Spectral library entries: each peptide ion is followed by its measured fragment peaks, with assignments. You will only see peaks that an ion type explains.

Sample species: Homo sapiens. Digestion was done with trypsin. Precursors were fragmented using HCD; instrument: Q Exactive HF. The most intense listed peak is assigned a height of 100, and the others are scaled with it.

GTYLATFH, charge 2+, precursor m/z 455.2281
588.316 : 12.9 (y5)
475.230 : 24.3 (y4)
457.219 : 5.4 (y4-H2O)
404.193 : 11.1 (y3)
304.127 : 12.5 (b3-H2O)
303.145 : 15.8 (y2)
159.077 : 4.9 (b2)
156.077 : 100.0 (y1)
136.076 : 72.1 (Y immonium)
131.082 : 7.1 (a2)
120.081 : 30.8 (F immonium)
Chance of being right: 99%